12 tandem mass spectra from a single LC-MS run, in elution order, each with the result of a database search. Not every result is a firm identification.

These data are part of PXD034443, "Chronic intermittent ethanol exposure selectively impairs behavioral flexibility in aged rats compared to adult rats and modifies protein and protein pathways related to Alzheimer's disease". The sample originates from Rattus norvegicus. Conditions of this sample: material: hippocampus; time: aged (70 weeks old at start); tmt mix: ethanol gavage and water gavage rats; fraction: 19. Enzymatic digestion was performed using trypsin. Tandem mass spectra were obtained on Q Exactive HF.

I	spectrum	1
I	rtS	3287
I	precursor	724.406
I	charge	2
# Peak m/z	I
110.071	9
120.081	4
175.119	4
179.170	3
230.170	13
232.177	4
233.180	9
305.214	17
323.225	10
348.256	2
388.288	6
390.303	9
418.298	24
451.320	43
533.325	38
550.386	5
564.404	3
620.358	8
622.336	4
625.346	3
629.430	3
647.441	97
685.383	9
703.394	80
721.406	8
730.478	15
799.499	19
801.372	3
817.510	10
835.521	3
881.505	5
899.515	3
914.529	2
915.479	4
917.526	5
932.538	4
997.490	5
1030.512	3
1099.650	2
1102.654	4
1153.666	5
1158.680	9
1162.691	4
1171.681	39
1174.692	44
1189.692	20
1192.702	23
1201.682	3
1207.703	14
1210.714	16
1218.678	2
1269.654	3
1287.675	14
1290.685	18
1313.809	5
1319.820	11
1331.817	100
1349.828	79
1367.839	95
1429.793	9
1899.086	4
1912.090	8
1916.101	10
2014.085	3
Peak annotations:
- 451.320: y1
- 550.386: y2
- 647.441: y3
- 915.479: y5
- 1030.512: y6
- 418.298: b1
- 533.325: b2
- 620.358: b3
- 801.372: b4
- 997.490: b6
- 629.430: y3-H2O
- 730.478: y4-H3PO4
- 817.510: y5-H3PO4
- 932.538: y6-H3PO4
- 703.394: b4-H3PO4
- 899.515: b6-H3PO4
- 390.303: a1
- 305.214: cleaved tag
Proposed peptide: [+304.2071]-IDST[+79.9663]PVK[+304.2071] - 0.99
Intensity explained: 36%
Bond coverage: 6 of 6
Precursor neutral mass: 1446.797 Da

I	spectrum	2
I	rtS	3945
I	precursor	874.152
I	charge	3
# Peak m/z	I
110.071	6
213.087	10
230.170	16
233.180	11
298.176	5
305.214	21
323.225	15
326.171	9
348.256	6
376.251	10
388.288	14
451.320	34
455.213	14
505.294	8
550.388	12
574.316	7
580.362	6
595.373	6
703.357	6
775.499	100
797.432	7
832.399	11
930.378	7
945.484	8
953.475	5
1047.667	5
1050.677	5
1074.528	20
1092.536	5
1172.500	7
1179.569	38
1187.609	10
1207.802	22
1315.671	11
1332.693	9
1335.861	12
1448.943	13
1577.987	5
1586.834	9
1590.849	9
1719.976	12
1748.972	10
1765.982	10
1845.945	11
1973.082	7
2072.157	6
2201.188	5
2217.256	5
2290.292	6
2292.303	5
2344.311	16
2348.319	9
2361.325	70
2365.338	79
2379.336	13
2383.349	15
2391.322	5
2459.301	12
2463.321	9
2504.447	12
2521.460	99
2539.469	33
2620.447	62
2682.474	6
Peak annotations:
- 451.320: y1
- 550.388: y2
- 775.499: y4
- 1207.802: y5
- 1335.861: y6
- 1448.943: y7
- 1577.987: y8
- 376.251: b1
- 505.294: b2
- 930.378: b5
- 1172.500: b7
- 1845.945: b10
- 574.316: b3-H3PO4
- 703.357: b4-H3PO4
- 832.399: b5-H3PO4
- 945.484: b6-H3PO4
- 1074.528: b7-H3PO4
- 1187.609: b8-H3PO4
- 1315.671: b9-H3PO4
- 1973.082: b12-H3PO4
- 2072.157: b13-H3PO4
- 348.256: a1
- 2620.447: precursor
- 305.214: cleaved tag
Proposed peptide: [+304.2071]-AES[+79.9663]EELEIQK[+304.2071]PQVK[+304.2071] - 0.98
Intensity explained: 40%
Bond coverage: 10 of 13
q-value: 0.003
Precursor neutral mass: 2619.434 Da

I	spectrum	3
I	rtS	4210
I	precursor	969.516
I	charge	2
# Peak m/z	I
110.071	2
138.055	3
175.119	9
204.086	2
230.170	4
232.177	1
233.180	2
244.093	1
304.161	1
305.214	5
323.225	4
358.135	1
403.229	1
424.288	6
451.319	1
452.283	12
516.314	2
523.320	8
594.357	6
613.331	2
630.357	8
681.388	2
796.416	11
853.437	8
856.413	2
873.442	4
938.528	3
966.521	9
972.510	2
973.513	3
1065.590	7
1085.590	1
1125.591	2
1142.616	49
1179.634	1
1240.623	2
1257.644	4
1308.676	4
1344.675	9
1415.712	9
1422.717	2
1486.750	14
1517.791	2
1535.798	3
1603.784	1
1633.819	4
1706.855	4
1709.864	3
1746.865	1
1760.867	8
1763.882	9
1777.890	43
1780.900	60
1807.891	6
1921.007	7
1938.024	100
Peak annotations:
- 175.119: y1
- 304.161: y2
- 403.229: y3
- 516.314: y4
- 630.357: y5
- 873.442: y7
- 972.510: y8
- 1085.590: y9
- 1142.616: y10
- 1257.644: y11
- 1344.675: y12
- 1415.712: y13
- 1486.750: y14
- 452.283: b1
- 523.320: b2
- 594.357: b3
- 681.388: b4
- 796.416: b5
- 853.437: b6
- 966.521: b7
- 1065.590: b8
- 1179.634: b9
- 1308.676: b10
- 1422.717: b11
- 1535.798: b12
- 613.331: y5-NH3
- 856.413: y7-NH3
- 1125.591: y10-NH3
- 1240.623: y11-NH3
- 1517.791: b12-H2O
- 424.288: a1
- 938.528: a7
- 1938.024: precursor
- 244.093: internal NE
- 358.135: internal NEN
- 305.214: cleaved tag
Proposed peptide: [+304.2071]-FAASDGIVNENLVER - 0.99
Intensity explained: 65%
Bond coverage: 14 of 14
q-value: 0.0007
Precursor neutral mass: 1937.017 Da

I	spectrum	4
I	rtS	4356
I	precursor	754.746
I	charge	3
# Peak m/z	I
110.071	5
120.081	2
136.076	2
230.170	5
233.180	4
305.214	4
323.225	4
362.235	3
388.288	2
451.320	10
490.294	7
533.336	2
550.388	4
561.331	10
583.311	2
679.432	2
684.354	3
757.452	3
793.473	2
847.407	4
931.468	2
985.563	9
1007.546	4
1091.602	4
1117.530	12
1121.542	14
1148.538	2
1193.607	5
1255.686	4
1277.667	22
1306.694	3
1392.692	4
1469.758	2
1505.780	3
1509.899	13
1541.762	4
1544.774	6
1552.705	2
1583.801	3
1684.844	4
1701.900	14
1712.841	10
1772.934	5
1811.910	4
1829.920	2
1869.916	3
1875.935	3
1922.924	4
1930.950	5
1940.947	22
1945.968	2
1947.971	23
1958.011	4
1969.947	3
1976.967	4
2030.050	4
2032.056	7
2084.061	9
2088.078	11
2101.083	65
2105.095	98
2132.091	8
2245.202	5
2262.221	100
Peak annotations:
- 451.320: y1
- 550.388: y2
- 679.432: y3
- 793.473: y4
- 1277.667: y8
- 1392.692: y9
- 1505.780: y10
- 1701.900: y12
- 1772.934: y13
- 362.235: b1
- 490.294: b2
- 561.331: b3
- 757.452: b5
- 985.563: b7
- 1193.607: b9
- 1306.694: b10
- 1469.758: b11
- 1583.801: b12
- 1712.841: b13
- 1811.910: b14
- 533.336: a3
- 1684.844: a13
- 2262.221: precursor
- 136.076: Y immonium
- 305.214: cleaved tag
Proposed peptide: [+304.2071]-GQAPVIDGELYNEVK[+304.2071] with a sodium ion in place of a proton (+21.982 Da) (unlocalised) - 0.90
Precursor neutral mass: 2261.216 Da

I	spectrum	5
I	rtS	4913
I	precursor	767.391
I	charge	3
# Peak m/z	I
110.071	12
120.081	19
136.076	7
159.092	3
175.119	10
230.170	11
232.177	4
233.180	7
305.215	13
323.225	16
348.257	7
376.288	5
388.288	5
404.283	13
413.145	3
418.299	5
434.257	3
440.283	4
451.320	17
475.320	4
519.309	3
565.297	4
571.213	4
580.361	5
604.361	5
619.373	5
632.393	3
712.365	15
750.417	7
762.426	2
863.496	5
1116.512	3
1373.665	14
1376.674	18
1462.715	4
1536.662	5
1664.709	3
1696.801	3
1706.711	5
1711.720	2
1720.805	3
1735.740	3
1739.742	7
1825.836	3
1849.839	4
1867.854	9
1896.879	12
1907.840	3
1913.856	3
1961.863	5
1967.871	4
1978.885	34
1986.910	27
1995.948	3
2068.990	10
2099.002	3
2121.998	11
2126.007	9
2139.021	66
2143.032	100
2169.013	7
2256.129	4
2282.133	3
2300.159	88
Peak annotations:
- 451.320: y1
- 580.361: y2
- 1696.801: y11
- 1825.836: y12
- 1896.879: y13
- 404.283: b1
- 475.320: b2
- 604.361: b3
- 1462.715: b10
- 1720.805: b12
- 1849.839: b13
- 376.288: a1
- 2300.159: precursor
- 120.081: F immonium
- 305.215: cleaved tag
Proposed peptide: [+304.2071]-VAEFTTNLMEEEEK[+304.2071] and a sodium ion in place of a proton (+21.982 Da), position not fixed by the fragments - 0.40
Precursor neutral mass: 2299.151 Da

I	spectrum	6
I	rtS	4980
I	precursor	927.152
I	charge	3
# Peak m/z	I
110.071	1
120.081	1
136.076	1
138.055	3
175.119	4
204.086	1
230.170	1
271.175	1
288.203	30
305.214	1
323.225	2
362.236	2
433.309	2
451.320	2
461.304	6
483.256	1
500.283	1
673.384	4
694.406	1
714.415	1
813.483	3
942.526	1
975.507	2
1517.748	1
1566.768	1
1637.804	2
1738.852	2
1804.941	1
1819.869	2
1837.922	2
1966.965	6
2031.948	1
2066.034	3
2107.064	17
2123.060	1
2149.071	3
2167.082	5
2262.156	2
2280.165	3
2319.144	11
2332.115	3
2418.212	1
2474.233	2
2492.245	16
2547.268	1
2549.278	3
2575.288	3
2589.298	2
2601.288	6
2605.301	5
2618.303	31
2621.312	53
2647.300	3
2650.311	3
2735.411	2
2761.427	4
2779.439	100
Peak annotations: none made
Proposed peptide: no confident match
Precursor neutral mass: 2778.434 Da

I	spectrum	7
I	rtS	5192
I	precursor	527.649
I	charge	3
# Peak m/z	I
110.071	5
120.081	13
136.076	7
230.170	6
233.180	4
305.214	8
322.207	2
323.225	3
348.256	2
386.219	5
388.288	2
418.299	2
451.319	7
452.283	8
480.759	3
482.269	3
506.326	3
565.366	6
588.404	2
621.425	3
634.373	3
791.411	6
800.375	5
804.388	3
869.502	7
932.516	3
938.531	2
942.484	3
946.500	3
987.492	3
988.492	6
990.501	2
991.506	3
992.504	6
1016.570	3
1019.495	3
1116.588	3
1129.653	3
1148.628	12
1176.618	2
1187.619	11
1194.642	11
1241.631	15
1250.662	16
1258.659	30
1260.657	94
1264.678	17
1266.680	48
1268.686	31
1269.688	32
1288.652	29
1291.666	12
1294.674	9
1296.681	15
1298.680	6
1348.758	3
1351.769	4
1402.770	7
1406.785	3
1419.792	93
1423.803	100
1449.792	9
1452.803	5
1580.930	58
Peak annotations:
- 451.319: y1
- 621.425: y3
- 869.502: y5
- 1016.570: y6
- 1129.653: y7
- 452.283: b1
- 565.366: b2
- 1580.930: precursor
- 120.081: F immonium
- 305.214: cleaved tag
Proposed peptide: [+304.2071]-FLFPEGIK[+304.2071], carrying a sodium ion in place of a proton (+21.982 Da) at an undetermined site - 0.40
Precursor neutral mass: 1579.925 Da

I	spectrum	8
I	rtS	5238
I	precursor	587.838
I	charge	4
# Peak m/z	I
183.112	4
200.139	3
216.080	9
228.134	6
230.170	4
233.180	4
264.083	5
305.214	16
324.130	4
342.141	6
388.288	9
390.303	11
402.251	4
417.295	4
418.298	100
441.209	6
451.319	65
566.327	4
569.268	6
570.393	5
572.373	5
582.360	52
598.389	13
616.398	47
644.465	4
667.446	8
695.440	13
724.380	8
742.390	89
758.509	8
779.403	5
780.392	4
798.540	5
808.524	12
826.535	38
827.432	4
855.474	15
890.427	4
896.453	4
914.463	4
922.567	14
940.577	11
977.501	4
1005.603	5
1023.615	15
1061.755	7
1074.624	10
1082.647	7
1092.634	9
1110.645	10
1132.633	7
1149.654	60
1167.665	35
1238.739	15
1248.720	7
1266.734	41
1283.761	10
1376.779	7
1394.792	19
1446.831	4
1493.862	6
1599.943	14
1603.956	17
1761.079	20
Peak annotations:
- 451.319: y1
- 582.360: y2
- 742.390: y3
- 855.474: y4
- 418.298: b1
- 616.398: b3
- 826.535: b5
- 940.577: b6
- 1023.615: b7
- 1110.645: b8
- 1167.665: b9
- 1266.734: b10
- 1394.792: b11
- 1493.862: b12
- 724.380: y3-H2O
- 598.389: b3-H2O
- 695.440: b4-H2O
- 808.524: b5-H2O
- 922.567: b6-H2O
- 1005.603: b7-H2O
- 1092.634: b8-H2O
- 1149.654: b9-H2O
- 1248.720: b10-H2O
- 1376.779: b11-H2O
- 390.303: a1
- 798.540: a5
- 1082.647: a8
- 1238.739: a10
- 200.139: internal LN-CO
- 228.134: internal LN
- 342.141: internal NT[-18.0106]SG
- 305.214: cleaved tag
Proposed peptide: [+304.2071]-IPTPLNT[-18.0106]SGVQVIC[+57.0215]MK[+304.2071] - 0.80
Precursor neutral mass: 2347.323 Da

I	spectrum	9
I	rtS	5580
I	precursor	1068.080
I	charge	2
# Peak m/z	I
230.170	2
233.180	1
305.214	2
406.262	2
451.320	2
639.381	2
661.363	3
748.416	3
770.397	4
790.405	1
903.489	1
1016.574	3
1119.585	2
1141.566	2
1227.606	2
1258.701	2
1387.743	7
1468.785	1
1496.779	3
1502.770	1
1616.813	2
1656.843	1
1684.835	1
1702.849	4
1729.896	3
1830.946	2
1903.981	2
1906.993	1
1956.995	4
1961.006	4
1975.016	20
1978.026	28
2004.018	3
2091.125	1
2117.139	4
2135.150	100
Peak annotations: none made
Proposed peptide: no peptide assigned
Precursor neutral mass: 2134.145 Da

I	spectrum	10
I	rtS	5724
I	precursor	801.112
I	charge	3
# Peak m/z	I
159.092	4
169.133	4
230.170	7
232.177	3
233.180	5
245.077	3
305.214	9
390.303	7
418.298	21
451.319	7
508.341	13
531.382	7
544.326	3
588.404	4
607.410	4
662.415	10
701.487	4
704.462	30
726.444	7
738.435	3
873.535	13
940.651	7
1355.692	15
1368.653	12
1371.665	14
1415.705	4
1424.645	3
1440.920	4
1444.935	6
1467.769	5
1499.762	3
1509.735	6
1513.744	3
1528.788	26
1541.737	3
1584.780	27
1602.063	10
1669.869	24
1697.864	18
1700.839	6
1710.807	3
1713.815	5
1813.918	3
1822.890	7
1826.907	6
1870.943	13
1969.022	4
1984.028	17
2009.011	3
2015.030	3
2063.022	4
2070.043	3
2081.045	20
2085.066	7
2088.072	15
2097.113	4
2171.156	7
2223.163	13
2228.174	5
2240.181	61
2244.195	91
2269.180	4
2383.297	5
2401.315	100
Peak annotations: none made
Proposed peptide: unknown
Precursor neutral mass: 2400.314 Da

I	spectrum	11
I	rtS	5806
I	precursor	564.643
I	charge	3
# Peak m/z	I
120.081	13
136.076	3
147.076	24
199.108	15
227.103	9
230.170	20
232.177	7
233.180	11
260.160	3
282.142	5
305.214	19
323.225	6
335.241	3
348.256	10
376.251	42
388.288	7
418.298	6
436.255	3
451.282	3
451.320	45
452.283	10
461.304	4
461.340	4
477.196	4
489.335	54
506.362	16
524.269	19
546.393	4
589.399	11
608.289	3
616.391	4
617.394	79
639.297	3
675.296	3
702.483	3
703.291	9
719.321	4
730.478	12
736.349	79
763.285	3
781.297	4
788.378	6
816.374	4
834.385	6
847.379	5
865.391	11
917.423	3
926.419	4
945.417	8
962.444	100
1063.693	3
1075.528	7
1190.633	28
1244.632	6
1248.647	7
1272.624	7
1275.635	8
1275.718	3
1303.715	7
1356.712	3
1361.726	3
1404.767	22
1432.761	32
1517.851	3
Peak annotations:
- 147.076: y1
- 260.160: y2
- 639.297: y5
- 736.349: y6
- 865.391: y7
- 962.444: y8
- 1075.528: y9
- 376.251: b1
- 489.335: b2
- 617.394: b3
- 730.478: b4
- 1190.633: b8
- 1303.715: b9
- 1432.761: b10
- 719.321: y6-NH3
- 847.379: y7-H2O
- 945.417: y8-NH3
- 348.256: a1
- 461.340: a2
- 589.399: a3
- 702.483: a4
- 1275.718: a9
- 1404.767: a10
- 199.108: internal PE-CO
- 227.103: internal PE
- 477.196: internal EPD[+21.9819]L
- 703.291: internal PEPD[+21.9819]LE
- 305.214: cleaved tag
Proposed peptide: [+304.2071]-ALQLPEPDLEIQ, carrying a sodium ion in place of a proton (+21.982 Da) at an undetermined site - 0.90
Precursor neutral mass: 1690.907 Da

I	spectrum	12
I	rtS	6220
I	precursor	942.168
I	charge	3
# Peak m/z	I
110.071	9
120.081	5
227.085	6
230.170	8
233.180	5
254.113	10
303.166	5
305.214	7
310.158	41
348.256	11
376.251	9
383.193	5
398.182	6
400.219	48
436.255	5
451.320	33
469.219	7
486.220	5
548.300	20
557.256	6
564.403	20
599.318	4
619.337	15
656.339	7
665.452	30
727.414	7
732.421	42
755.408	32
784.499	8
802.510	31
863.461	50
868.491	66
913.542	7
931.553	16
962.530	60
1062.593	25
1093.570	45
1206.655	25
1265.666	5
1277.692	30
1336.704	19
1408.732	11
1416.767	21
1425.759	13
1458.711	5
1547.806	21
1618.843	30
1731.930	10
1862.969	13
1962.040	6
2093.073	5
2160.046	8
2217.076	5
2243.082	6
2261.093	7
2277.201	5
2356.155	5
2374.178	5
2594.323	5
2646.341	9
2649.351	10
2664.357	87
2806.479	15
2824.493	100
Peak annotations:
- 451.320: y1
- 564.403: y2
- 665.452: y3
- 802.510: y4
- 931.553: y5
- 1062.593: y6
- 1416.767: y7
- 1547.806: y8
- 1618.843: y9
- 1731.930: y10
- 1862.969: y11
- 1962.040: y12
- 2093.073: y13
- 2277.201: y15
- 376.251: b1
- 548.300: b3
- 619.337: b4
- 732.421: b5
- 863.461: b6
- 962.530: b7
- 1093.570: b8
- 1206.655: b9
- 1277.692: b10
- 1408.732: b11
- 2160.046: b15
- 2261.093: b16
- 2374.178: b17
- 784.499: y4-H2O
- 913.542: y5-H2O
- 2243.082: b16-H2O
- 2356.155: b17-H2O
- 348.256: a1
- 2824.493: precursor
- 486.220: internal MK[+226.0776]
- 557.256: internal AMK[+226.0776]
- 110.071: H immonium
- 305.214: cleaved tag
Proposed peptide: [+304.2071]-AGDALMVMIAMK[+226.0776]MEHTIK[+304.2071] - 0.90
Intensity explained: 63%
Bond coverage: 16 of 17
Precursor neutral mass: 2823.482 Da